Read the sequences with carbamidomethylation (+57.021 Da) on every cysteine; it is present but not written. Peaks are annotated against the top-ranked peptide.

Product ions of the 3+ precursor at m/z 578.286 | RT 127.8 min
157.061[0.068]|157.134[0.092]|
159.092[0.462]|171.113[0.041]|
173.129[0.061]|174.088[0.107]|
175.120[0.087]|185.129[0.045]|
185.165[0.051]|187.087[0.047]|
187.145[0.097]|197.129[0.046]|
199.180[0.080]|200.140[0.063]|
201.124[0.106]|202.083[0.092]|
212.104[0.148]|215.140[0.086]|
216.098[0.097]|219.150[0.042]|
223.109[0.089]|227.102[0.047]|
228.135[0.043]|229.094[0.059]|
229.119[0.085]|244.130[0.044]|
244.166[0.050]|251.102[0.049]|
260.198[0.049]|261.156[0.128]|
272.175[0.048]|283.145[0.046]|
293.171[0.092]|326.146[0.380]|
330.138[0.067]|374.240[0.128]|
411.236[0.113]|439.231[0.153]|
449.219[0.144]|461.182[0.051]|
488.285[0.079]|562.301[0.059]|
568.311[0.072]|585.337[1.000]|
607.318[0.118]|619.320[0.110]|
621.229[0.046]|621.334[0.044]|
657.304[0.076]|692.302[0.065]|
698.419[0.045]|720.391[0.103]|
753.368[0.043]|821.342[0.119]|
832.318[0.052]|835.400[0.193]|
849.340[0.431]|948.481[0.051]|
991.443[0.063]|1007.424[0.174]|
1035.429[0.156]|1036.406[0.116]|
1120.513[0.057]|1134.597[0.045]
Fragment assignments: y2 = 260.198; y3 = 374.240; y4 = 488.285; y5 = 585.337; y5^2 = 293.171; y6 = 698.419; y9 = 1134.597; b2 = 202.083; b7 = 849.340; b8 = 1035.429; y5-NH3 = 568.311; b7-NH3 = 832.318; a2 = 174.088; a7 = 821.342; a8 = 1007.424; int PNN = 326.146; int IPNN = 439.231; imm(W) = 159.092
Peptide candidates:
  NSSYFVEWIPNNIK with a sodium ion in place of a proton (+21.982 Da); the site is not settled (90%)
Neutral mass: 1731.836 Da

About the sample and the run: The protein sample was treated with trypsin for digestion. Instrument | Q Exactive.